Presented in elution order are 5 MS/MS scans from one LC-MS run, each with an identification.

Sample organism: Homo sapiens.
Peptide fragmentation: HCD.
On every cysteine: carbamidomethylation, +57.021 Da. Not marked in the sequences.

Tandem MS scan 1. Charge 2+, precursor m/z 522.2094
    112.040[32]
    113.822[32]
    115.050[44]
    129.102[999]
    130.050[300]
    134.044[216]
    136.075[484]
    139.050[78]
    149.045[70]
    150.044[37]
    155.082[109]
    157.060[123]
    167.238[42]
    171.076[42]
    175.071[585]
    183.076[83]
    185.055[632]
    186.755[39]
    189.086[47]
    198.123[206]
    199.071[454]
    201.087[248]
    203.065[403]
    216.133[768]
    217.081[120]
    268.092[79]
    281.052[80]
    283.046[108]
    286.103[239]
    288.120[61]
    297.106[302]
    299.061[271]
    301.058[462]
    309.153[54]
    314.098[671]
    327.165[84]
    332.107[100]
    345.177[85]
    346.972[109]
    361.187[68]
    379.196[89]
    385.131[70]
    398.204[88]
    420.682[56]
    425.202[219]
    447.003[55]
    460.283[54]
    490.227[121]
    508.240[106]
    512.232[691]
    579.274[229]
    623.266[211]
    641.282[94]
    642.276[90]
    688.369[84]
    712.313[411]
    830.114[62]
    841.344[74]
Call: DSEAESKYD
Probability correct: 0.99
Matched intensity: 64%
Backbone bonds with an ion: 7 of 8
Assignments: {"y1": 134.04, "y2": 297.11, "y3": 425.20, "y4": 512.23, "y5": 641.28, "y6": 712.31, "b2": 203.07, "b3": 332.11, "y5-H2O": 623.27, "b2-H2O": 185.06, "b3-H2O": 314.10, "b4-H2O": 385.13, "a2": 175.07, "int. EA-H2O": 183.08, "int. SE-CO": 189.09, "int. SK-H2O": 198.12, "int. SE-H2O": 199.07, "int. EA": 201.09, "int. SK": 216.13, "int. SE": 217.08, "int. SEA": 288.12, "int. ESK-H2O": 327.17, "int. ESK": 345.18, "int. SKY-H2O": 361.19, "int. SKY": 379.20, "int. ESKY": 508.24, "Imm-Y": 136.08}

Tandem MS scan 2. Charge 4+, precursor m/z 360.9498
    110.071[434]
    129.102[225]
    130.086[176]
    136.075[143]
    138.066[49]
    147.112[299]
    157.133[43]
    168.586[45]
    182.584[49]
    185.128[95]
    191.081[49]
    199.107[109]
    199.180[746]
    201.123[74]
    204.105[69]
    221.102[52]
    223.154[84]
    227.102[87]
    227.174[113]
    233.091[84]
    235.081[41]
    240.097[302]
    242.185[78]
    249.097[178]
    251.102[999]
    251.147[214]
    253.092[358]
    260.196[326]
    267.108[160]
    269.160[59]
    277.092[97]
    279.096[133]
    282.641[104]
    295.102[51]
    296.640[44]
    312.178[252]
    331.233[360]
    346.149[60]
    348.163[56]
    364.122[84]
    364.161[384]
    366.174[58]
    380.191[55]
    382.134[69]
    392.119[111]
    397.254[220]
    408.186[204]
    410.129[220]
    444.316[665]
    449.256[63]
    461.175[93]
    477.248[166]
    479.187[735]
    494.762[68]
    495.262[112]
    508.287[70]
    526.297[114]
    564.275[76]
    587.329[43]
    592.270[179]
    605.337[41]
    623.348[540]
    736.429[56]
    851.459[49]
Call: LLPEHDLPEHLK
Probability correct: 0.99
Matched intensity: 48%
Backbone bonds with an ion: 9 of 11
Assignments: {"y1": 147.11, "y2": 260.20, "y3": 397.25, "y4": 526.30, "y5": 623.35, "y5^2": 312.18, "y6": 736.43, "y7": 851.46, "y8^2": 494.76, "b2": 227.17, "y1-H2O": 129.10, "y1-NH3": 130.09, "y2-H2O": 242.19, "y4-H2O": 508.29, "y5-H2O": 605.34, "a2": 199.18, "int. PEH-H2O": 346.15, "int. EHD-H2O": 364.12, "int. PEH": 364.16, "int. HDL": 366.17, "int. EHL": 380.19, "int. EHD": 382.13, "int. PEHD": 479.19, "int. PEHDL": 592.27, "Imm-H": 110.07}

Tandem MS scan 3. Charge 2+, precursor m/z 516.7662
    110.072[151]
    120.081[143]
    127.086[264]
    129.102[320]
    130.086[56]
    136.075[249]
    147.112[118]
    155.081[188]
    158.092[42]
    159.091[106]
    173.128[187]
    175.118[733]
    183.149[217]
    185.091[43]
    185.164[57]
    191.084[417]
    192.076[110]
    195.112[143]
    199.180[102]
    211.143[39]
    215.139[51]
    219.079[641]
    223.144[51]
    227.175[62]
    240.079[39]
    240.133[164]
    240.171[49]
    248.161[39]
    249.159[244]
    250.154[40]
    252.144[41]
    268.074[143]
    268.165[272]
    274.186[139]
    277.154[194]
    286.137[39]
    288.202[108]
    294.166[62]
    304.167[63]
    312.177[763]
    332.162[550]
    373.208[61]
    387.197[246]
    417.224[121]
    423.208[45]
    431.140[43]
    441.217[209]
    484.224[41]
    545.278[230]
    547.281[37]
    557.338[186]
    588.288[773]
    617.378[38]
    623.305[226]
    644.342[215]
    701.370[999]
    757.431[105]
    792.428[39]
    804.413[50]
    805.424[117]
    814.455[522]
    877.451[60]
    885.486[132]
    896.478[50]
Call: M(+15.99)ALLFEHR
Probability correct: 0.99
Matched intensity: 58%
Backbone bonds with an ion: 7 of 7
Assignments: {"y1": 175.12, "y2": 312.18, "y3": 441.22, "y4": 588.29, "y5": 701.37, "y6": 814.46, "y7": 885.49, "b2": 219.08, "b3": 332.16, "y1-NH3": 158.09, "y2-H2O": 294.17, "y3-H2O": 423.21, "y4-NH3^2": 286.14, "b2-CH4SO": 155.08, "b3-CH4SO": 268.17, "a2": 191.08, "a3": 304.17, "int. LL-CO": 199.18, "int. LL": 227.18, "Imm-H": 110.07, "Imm-F": 120.08}

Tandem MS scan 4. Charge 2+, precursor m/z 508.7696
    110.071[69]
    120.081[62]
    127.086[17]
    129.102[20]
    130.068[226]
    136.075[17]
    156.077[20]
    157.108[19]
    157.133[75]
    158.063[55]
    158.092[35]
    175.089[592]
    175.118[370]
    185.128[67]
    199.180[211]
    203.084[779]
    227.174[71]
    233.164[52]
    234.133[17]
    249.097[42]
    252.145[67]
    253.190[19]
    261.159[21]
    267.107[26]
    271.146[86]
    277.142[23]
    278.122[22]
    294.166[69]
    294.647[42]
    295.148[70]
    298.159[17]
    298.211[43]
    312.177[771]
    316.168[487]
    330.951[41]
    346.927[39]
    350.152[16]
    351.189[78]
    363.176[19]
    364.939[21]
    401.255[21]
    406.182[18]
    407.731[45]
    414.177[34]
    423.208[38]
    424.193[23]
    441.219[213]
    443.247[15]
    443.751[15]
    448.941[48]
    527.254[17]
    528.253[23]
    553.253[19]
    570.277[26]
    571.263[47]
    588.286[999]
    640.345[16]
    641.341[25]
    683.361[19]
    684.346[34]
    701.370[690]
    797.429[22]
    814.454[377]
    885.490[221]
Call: MALLFEHR
Probability correct: 0.99
Matched intensity: 88%
Backbone bonds with an ion: 7 of 7
Assignments: {"y1": 175.12, "y2": 312.18, "y3": 441.22, "y4": 588.29, "y4^2": 294.65, "y5": 701.37, "y5^2": 351.19, "y6": 814.45, "y6^2": 407.73, "y7": 885.49, "y7^2": 443.25, "b2": 203.08, "b3": 316.17, "y1-H2O": 157.11, "y1-NH3": 158.09, "y2-H2O": 294.17, "y2-NH3": 295.15, "y3-H2O": 423.21, "y3-NH3": 424.19, "y4-H2O": 570.28, "y4-NH3": 571.26, "y5-H2O": 683.36, "y5-NH3": 684.35, "y6-NH3": 797.43, "b3-H2O": 298.16, "a2": 175.09, "int. AL-CO": 157.13, "int. AL": 185.13, "int. LL-CO": 199.18, "int. LL": 227.17, "int. LF-CO": 233.16, "int. EH-H2O": 249.10, "int. LF": 261.16, "int. EH": 267.11, "int. ALL": 298.21, "int. FEH": 414.18, "Imm-H": 110.07, "Imm-F": 120.08, "y7^2 iso1": 443.75}

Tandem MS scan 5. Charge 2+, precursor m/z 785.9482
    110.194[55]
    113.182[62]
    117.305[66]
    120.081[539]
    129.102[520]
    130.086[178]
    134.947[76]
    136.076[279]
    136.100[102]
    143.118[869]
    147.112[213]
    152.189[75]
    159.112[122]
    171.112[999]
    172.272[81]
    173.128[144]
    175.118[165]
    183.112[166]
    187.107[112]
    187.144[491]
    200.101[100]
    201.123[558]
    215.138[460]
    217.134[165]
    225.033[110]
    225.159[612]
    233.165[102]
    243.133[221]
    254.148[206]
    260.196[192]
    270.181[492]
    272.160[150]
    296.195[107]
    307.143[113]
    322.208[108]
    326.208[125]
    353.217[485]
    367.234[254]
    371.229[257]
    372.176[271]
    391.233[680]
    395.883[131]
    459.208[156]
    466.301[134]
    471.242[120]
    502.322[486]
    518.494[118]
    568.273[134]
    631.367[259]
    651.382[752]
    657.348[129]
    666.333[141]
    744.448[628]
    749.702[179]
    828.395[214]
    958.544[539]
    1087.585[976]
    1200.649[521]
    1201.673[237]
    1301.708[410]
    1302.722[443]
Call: GLVTLEDVIEEIIK
Probability correct: 0.85
Alternative assignments: GIVTLEDVIEEIIK (prob. 0.10)
Matched intensity: 60%
Backbone bonds with an ion: 10 of 13
Assignments (best match): {"y1": 147.11, "y2": 260.20, "y4": 502.32, "y5": 631.37, "y6": 744.45, "y8": 958.54, "y9": 1087.59, "y11": 1301.71, "b2": 171.11, "b3": 270.18, "b4": 371.23, "y1-H2O": 129.10, "y1-NH3": 130.09, "b4-H2O": 353.22, "b5-H2O": 466.30, "a2": 143.12, "int. VT-CO": 173.13, "int. VT-H2O": 183.11, "int. TL-CO": 187.14, "int. VT": 201.12, "int. TL": 215.14, "int. LE": 243.13, "int. IEE": 372.18, "int. TLED": 459.21, "int. VIEE": 471.24, "y11 iso1": 1302.72}